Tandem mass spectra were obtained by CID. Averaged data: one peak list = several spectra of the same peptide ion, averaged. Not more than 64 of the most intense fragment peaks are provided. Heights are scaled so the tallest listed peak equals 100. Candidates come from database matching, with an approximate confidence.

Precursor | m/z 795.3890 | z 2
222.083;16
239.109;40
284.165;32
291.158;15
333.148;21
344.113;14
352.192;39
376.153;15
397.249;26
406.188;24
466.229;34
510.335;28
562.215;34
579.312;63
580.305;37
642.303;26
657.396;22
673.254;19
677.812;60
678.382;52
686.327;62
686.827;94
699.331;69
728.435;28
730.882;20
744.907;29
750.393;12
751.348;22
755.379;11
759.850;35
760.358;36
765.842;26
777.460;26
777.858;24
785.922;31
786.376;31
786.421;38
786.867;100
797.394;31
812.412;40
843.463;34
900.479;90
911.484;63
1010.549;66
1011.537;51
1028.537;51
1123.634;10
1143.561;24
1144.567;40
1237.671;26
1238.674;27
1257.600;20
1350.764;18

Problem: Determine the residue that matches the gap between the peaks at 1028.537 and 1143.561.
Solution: The interval measures 115.024 and matches aspartate (D), residue mass 115.027.

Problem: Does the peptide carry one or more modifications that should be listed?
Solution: No reportable modification.

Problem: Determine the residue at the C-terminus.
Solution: That is lysine (K).

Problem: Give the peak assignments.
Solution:
284.165	y2
397.249	y3
510.335	y4
657.396	y5
728.435	y6
843.463	y7
900.479	y8
1028.537	y9
1143.561	y10
1257.600	y11
686.327	y12^2
759.850	y13^2
333.148	b3
562.215	b5
677.812	y12-NH3^2
751.348	y13-NH3^2
673.254	b6-NH3
786.376	precursor-H2O^2
786.867	precursor-NH3^2
344.113	int NND
376.153	int FNN
686.827	y12^2 iso1
760.358	y13^2 iso1

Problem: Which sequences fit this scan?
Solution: AFNNDQGDAFLLHK [0.99]